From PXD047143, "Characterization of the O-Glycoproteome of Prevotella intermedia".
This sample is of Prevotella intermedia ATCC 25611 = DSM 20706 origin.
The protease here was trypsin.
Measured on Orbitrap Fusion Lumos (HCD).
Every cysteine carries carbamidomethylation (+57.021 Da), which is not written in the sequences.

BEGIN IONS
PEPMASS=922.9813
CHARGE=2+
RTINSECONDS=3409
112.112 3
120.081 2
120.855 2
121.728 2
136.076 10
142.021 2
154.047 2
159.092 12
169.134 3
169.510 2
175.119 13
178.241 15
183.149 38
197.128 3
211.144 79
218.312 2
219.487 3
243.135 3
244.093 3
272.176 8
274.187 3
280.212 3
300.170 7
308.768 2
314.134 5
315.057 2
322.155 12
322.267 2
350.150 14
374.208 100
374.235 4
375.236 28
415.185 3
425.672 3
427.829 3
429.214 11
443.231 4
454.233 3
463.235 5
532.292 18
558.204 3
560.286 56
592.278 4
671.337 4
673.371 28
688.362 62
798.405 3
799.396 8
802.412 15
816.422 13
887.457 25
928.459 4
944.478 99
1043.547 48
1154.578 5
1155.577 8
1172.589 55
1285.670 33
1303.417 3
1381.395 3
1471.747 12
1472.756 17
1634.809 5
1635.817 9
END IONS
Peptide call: [+26.0157]-ALYWLEVGAQPTDTVR
Estimated confidence: 90%
Next best: none close
Precursor error: +0.6 ppm
From protein: Small ribosomal subunit protein bS16 (rpsP, A0A2A6ECG5)
Species: Prevotella intermedia
Residues the ladder does not order: A1-L2, P11-D13
Fragment assignments: 136.076 (imm. Y), 159.092 (imm. W), 175.119 (y1+), 183.149 (a2+), 211.144 (b2+), 243.135 (int. LE), 272.176 (int. WL-CO), 274.187 (y2+), 300.170 (int. WL), 314.134 (int. PTD), 322.155 (int. YW-CO), 350.150 (int. YW), 374.208 (b3+), 375.236 (y3+), 415.185 (int. PTDT), 429.214 (int. WLE), 463.235 (int. LYW), 532.292 (a4+), 560.286 (b4+), 592.278 (int. YWLE), 671.337 (y6-NH3+), 673.371 (b5+), 688.362 (y6+), 798.405 (y7-H2O+), 799.396 (y7-NH3+), 802.412 (b6+), 816.422 (y7+), 887.457 (y8+), 944.478 (y9+), 1043.547 (y10+), 1154.578 (y11-H2O+), 1172.589 (y11+), 1285.670 (y12+), 1471.747 (y13+), 1472.756 (y13+ isotope), 1634.809 (y14+), 1635.817 (y14+ isotope)